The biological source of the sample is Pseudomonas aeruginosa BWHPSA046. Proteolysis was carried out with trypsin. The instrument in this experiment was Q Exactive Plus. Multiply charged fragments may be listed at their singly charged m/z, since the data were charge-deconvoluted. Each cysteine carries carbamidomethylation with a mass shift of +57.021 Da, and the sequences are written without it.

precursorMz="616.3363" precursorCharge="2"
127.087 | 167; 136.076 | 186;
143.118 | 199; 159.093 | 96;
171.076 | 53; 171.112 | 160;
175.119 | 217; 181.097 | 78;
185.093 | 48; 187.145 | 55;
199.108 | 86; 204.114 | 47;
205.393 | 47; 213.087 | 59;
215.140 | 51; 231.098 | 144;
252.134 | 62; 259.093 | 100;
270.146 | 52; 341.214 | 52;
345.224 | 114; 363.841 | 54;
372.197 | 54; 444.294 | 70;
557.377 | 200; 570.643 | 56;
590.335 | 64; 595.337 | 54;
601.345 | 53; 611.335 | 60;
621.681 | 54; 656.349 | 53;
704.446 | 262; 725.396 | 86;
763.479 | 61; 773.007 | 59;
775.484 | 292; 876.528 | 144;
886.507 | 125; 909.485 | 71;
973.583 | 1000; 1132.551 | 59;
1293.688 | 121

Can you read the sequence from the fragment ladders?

Neutral precursor mass: 1230.658 Da, from m/z 616.3363 at charge 2+.

y fragments, read from the C-terminus, starting with one water and one proton (19.018):
y1 175.119: +156.101 = R
y3 345.224: +170.105 = perhaps A + V, or G + L/I (order unknown)
y4 444.294: +99.070 = V
y5 557.377: +113.083 = L/I
y6 704.446: +147.069 = F
y7 775.484: +71.038 = A
y8 876.528: +101.044 = T
y9 973.583: +97.055 = P
MH+ exceeds the last y ion by 258.08, corresponding to maybe E + E

So far the sequence reads (258.08 Da)PTAFLV(170.105 Da)R, with masses in place of the unread parts. Leu and Ile weigh the same, so both are written L.

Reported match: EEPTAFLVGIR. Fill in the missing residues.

Gap 258.08 -> EE (258.085)
Gap 170.105 -> GI (170.106)
Whole peptide: calculated 1230.661 Da, measured 1230.658.

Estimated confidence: secure, 99%
Annotated peaks:
143.118 → internal-GI-CO
171.112 → internal-GI
175.119 → y1
181.097 → internal-PT-H2O
199.108 → internal-PT
231.098 → a2
252.134 → internal-PTA-H2O
259.093 → b2
270.146 → internal-PTA
345.224 → y3
444.294 → y4
557.377 → y5
704.446 → y6
775.484 → y7
876.528 → y8
973.583 → y9